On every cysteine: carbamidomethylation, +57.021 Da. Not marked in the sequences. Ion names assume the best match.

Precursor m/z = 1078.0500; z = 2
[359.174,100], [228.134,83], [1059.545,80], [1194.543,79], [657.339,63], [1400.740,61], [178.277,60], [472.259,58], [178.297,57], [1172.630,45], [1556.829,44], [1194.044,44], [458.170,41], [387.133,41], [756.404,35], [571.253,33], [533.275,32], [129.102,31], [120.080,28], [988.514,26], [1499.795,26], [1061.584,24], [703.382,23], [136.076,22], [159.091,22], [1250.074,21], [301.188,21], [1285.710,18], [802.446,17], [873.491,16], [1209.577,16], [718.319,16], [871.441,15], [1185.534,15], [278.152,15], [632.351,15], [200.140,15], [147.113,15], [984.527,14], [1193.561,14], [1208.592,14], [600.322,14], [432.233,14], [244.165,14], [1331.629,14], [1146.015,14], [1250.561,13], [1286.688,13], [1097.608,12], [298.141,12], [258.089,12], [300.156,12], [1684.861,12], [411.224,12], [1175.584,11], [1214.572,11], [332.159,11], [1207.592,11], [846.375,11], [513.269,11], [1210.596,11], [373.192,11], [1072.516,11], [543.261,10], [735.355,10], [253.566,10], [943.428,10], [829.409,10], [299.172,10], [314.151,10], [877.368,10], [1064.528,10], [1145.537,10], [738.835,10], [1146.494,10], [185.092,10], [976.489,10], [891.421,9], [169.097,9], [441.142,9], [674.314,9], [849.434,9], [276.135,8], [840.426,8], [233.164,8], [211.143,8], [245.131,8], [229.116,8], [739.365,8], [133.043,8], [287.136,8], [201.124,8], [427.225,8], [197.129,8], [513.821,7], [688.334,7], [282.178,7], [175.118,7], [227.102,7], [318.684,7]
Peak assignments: [(147.113, "y1 +K"), (1210.596, "y10"), (229.116, "b2 +VE"), (1059.545, "b9"), (1172.630, "b10 +L"), (1285.710, "b11 +L"), (1400.740, "b12 +D"), (129.102, "y1-H2O"), (756.404, "b13-NH3 2+"), (201.124, "a2"), (120.080, "immonium F"), (133.043, "immonium C(cam)")]
Rank 1: VEITVSCRNLLDKDMFSK (0.90)
Modified residues: only the fixed ones
Chemical formula: C92H155N25O30S2
Monoisotopic mass: 2154.0813 Da
Mass error: +1.9 ppm
Bonds covered: 7 of 17
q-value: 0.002
Protein: Copine-5 (Cpne5, Q8JZW4)
Species: Mus musculus
Order taken from the database: V1-E2, I3-R8, K13-S17

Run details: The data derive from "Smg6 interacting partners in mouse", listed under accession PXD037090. The biological source of the sample is Mus musculus. Experimental condition: material: chromatoid body from testis; genotype: Smg6 germ-cell conditional knockout (Ngn3-Cre); extract: DDX4 immunoprecipitation (chromatoid body isolation). Enzyme: trypsin. Instrument: LTQ Orbitrap Elite (fragmentation by HCD).